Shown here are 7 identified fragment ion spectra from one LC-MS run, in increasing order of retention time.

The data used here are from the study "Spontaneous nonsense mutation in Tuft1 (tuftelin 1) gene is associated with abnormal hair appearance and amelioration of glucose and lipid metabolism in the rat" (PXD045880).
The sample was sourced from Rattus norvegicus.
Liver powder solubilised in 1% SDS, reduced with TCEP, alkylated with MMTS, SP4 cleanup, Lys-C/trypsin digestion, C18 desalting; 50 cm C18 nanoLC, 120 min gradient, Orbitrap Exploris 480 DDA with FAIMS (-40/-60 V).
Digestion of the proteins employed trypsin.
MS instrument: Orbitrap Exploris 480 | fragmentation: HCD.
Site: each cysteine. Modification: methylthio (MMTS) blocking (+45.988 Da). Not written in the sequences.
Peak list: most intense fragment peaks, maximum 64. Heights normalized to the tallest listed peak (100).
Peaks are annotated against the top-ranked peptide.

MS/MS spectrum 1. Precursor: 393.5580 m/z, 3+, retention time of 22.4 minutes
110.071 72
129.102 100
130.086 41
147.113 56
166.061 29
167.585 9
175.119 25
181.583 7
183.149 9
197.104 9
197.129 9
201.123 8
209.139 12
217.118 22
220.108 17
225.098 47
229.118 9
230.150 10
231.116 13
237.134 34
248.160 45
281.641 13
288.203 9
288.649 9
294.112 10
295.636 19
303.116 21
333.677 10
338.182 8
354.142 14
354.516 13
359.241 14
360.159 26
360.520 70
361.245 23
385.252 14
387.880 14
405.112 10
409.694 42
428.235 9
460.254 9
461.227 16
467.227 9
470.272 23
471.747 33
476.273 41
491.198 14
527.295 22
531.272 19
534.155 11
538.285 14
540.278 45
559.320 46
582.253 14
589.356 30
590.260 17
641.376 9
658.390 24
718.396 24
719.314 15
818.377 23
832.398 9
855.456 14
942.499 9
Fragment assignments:
110.071  H immonium
175.119  y1
288.203  y2
333.677  b5++
385.252  y3
387.880  prec-NH3+++
538.285  b4
641.376  y5
Rank 1: RFPHQQPLR
Certainty: 90%
Formula: C53H83N19O12 | Precursor error: +4.5 ppm | Explained intensity: 12% | Backbone bonds with an ion: 5 of 8 | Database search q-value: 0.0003 | Order not fixed by the main ion series: R1-H4
Probable co-eluting peptide: VHSHEIDLTK (3+), giving y1 147.113, b2 237.134, y2 248.160, y3 361.245, b4 461.227, y4 476.273, y5 589.356, y6 718.396, b7 818.377, y7 855.456

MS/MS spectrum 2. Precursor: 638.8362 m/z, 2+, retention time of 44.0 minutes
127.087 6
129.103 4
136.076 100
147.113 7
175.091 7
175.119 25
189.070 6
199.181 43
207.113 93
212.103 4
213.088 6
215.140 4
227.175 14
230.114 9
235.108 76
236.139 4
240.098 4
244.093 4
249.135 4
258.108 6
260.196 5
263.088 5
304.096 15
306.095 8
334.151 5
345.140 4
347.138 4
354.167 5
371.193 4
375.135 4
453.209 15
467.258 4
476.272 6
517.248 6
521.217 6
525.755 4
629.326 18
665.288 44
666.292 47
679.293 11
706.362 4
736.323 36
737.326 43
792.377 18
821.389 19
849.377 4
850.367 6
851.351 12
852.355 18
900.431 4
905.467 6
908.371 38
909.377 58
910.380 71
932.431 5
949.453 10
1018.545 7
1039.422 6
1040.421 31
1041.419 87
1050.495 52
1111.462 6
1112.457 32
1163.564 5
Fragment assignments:
129.103  y1-H2O
147.113  y1
199.181  a2
227.175  b2
260.196  y2
476.272  y4
525.755  y9++
706.362  y6
821.389  y7
932.431  y8-NH3
949.453  y8
1050.495  y9
1163.564  y10
Rank 1: LITQDTESELK
Certainty: 90%
Formula: C54H93N13O22 | Precursor error: +1.6 ppm | Explained intensity: 15% | Backbone bonds with an ion: 8 of 10 | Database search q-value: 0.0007 | Order not fixed by the main ion series: T6-E7, S8-E9
Probable co-eluting peptide: YAMGDAPDYDR (2+), giving y1 175.119, b2 235.108, y3 453.209, y5 665.288, y6 736.323, y7 851.351, y8 908.371

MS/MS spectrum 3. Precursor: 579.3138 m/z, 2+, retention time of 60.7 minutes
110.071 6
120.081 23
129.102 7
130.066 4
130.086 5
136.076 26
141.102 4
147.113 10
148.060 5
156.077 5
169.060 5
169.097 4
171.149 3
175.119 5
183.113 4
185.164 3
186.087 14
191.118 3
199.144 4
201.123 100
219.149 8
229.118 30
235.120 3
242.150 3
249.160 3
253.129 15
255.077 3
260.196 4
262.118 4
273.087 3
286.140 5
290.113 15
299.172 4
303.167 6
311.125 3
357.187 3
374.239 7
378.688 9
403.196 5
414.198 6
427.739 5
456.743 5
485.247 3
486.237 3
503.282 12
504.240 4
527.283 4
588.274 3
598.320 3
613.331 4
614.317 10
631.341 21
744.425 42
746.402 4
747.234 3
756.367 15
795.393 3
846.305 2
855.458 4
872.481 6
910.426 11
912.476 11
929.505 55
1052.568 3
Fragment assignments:
129.102  y1-H2O
130.086  y1-NH3
147.113  y1
186.087  int. GQ
201.123  a2
229.118  b2
242.150  int. QL
260.196  y2
286.140  b3
299.172  int. LGQ
374.239  y3
414.198  b4
427.739  y7-H2O++
456.743  y8-NH3++
503.282  y4
527.283  b5
613.331  y5-H2O
614.317  y5-NH3
631.341  y5
744.425  y6
855.458  y7-NH3
872.481  y7
912.476  y8-NH3
929.505  y8
Rank 1: DLGQLQENLK
Certainty: 99%
Formula: C49H84N14O18 | Precursor error: +3.7 ppm | Explained intensity: 61% | Backbone bonds with an ion: 8 of 9 | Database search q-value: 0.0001 | Order not fixed by the main ion series: D1-L2

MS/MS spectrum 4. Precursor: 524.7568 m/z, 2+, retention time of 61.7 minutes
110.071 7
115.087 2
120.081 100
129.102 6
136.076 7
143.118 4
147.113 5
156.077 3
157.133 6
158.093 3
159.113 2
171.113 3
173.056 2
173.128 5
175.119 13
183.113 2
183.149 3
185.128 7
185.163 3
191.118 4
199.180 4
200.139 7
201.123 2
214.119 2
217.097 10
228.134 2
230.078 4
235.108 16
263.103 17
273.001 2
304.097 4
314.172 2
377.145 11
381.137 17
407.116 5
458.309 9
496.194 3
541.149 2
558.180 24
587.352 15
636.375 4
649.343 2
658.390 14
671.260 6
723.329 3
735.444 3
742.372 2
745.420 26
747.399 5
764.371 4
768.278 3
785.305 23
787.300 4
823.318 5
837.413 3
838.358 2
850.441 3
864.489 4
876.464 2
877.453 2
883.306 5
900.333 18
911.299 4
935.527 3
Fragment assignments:
158.093  y1-NH3
173.056  b2
175.119  y1
304.097  b3
458.309  y4
587.352  y5
658.390  y6
745.420  y7
876.464  y8
Rank 1: DGMSAEGLLR
Certainty: 99%
Formula: C42H73N13O16S | Precursor error: -2.7 ppm | Explained intensity: 18% | Backbone bonds with an ion: 6 of 9 | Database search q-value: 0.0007 | Order not fixed by the main ion series: D1-G2, G7-L9

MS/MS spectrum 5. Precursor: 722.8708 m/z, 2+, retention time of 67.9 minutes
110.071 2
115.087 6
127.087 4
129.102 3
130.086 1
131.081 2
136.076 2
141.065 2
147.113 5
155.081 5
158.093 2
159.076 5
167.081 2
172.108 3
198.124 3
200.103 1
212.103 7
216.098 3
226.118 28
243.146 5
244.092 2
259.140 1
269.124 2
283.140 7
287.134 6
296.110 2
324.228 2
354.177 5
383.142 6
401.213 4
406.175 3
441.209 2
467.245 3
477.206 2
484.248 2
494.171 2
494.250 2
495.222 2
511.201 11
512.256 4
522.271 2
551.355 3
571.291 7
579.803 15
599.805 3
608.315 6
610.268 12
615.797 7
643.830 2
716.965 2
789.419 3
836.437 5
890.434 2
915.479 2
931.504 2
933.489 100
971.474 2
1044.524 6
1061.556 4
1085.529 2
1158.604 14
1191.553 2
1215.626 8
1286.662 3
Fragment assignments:
127.087  int. GP-CO
129.102  y1-H2O
130.086  y1-NH3
131.081  a2
141.065  b2-H2O
147.113  y1
155.081  int. GP
159.076  b2
198.124  int. PQ-CO
212.103  b3-H2O
216.098  int. QS
226.118  int. PQ
259.140  a4
269.124  b4-H2O
283.140  int. GPQ
287.134  b4
296.110  y2
324.228  int. PLL
354.177  int. AGPQ
383.142  y3
467.245  y8++
494.171  y4-NH3
495.222  b6-NH3
511.201  y4
522.271  y9-H2O++
551.355  int. PLLVQ
571.291  y10-NH3++
579.803  y10++
599.805  y11-NH3++
608.315  y11++
610.268  y5
643.830  y12++
836.437  y7
915.479  y8-H2O
933.489  y8
1044.524  y9-NH3
1061.556  y9
1158.604  y10
1215.626  y11
1286.662  y12
Rank 1: ASAGPQPLLVQSCK
Certainty: 99%
Formula: C61H105N17O19S2 | Precursor error: +3.9 ppm | Explained intensity: 83% | Backbone bonds with an ion: 11 of 13 | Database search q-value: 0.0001 | Order not fixed by the main ion series: A1-S2

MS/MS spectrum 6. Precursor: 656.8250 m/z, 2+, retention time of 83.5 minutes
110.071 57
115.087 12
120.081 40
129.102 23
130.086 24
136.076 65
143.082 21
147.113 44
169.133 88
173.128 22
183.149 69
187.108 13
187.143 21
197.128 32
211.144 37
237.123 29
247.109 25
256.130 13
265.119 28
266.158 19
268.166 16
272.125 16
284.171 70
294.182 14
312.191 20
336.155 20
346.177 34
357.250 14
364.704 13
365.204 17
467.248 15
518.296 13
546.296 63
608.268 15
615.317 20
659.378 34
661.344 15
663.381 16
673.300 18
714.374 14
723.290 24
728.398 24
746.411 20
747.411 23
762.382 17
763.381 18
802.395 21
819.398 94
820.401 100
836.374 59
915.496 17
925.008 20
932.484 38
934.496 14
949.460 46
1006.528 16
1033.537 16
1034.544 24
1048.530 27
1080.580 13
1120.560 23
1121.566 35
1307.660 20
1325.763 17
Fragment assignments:
136.076  Y immonium
237.123  a2
247.109  b2-H2O
265.119  b2
346.177  b3-H2O
608.268  y5
723.290  y6
802.395  b7-NH3
836.374  y7
949.460  y8
1048.530  y9
Rank 1: YTVILDNAVCR
Certainty: 99%
Formula: C56H93N15O17S2 | Precursor error: +3.0 ppm | Explained intensity: 20% | Backbone bonds with an ion: 5 of 10 | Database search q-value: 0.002 | Order not fixed by the main ion series: Y1-T2, N7-R11

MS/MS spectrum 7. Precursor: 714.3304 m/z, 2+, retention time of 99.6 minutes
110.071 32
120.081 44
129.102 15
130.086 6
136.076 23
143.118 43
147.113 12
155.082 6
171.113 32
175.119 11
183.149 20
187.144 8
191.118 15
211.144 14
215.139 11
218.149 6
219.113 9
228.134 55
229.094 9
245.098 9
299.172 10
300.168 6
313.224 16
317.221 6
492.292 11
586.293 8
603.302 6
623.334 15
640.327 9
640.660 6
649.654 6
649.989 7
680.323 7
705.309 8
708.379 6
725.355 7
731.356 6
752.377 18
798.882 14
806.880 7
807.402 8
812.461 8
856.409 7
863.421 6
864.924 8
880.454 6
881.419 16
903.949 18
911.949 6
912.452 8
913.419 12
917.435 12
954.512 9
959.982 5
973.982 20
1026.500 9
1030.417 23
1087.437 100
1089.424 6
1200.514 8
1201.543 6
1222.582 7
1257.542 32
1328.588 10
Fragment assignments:
120.081  F immonium
143.118  a2
171.113  b2
175.119  y1
228.134  b3
299.172  int. AGLG
492.292  y4
623.334  y5
752.377  y6
881.419  y7
1030.417  y8
1087.437  y9
1200.514  y10
1257.542  y11
1328.588  y12
Rank 1: VAGLGCEEMGFLR
Certainty: 99%
Formula: C60H98N16O18S3 | Precursor error: +3.9 ppm | Explained intensity: 47% | Backbone bonds with an ion: 10 of 12 | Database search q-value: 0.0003 | Order not fixed by the main ion series: G10-L12